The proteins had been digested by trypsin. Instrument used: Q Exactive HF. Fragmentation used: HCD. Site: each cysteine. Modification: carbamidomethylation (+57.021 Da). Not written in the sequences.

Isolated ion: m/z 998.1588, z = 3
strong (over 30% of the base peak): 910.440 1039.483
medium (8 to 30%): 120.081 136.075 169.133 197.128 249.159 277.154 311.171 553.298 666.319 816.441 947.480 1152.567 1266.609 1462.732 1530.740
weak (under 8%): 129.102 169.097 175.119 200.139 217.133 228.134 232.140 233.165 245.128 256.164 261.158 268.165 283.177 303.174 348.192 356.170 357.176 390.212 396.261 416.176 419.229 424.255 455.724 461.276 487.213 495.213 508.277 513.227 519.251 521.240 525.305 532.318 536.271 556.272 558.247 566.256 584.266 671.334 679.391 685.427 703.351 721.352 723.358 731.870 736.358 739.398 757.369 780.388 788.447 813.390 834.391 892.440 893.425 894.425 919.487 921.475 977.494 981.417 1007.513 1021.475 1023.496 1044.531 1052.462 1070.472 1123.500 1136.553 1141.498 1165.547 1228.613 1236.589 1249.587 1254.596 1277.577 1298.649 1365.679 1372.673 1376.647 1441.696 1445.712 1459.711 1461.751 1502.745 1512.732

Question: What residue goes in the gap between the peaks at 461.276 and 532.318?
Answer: They sit 71.042 apart, and that matches alanine (A) (residue mass 71.037).

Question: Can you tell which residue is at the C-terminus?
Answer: Arginine (R).

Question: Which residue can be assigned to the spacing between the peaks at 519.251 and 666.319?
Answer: The step is 147.068; phenylalanine (F) has residue mass 147.068 and matches it.

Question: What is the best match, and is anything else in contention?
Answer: LYIAAFHMPPSSGSAPVNLEPFFESAGR
Certainty: confident
Close rivals: none in contention

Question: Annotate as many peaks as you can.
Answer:
* 910.440 = y8
* 1039.483 = y9
* 1462.732 = y13
* 947.480 = b8
* 311.171 = internal-PVN
* 1266.609 = y11
* 277.154 = b2
* 249.159 = a2
* 169.133 = internal-PV-CO
* 136.075 = Y immonium
* 1530.740 = b15
* 1152.567 = y10
* 816.441 = b7
* 197.128 = internal-PV
* 120.081 = F immonium
* 553.298 = internal-PVNLE
* 666.319 = y6
* 424.255 = internal-PVNL
* 390.212 = y4
* 228.134 = internal-NL
* 1365.679 = y12
* 519.251 = y5
* 813.390 = y7
* 1512.732 = b15-H2O
* 1021.475 = y9-H2O
* 455.724 = y8^2
* 731.870 = y13^2
* 1023.496 = y20^2
* 1502.745 = a15
* 357.176 = internal-NLE
* 919.487 = a8
* 200.139 = internal-NL-CO
* 175.119 = y1
* 788.447 = a7
* 1459.711 = b14
* 217.133 = internal-PF-CO
* 245.128 = internal-PF
* 1445.712 = y13-NH3
* 1044.531 = b9
* 1249.587 = y11-NH3
* 721.352 = b14-H2O^2
* 419.229 = internal-YIAA
* 303.174 = y3
* 461.276 = b4
* 977.494 = b19^2
* 232.140 = y2
* 1441.696 = b14-H2O
* 532.318 = b5
* 348.192 = internal-YIA
* 1228.613 = b11
* 723.358 = y13-NH3^2
* 513.227 = internal-FHMP
* 487.213 = internal-AFHM
* 268.165 = internal-APV
* 169.097 = internal-AP
* 416.176 = internal-FHM
* 521.240 = internal-EPFF
* 1372.673 = b13
* 356.170 = internal-AFH
* 256.164 = internal-IAA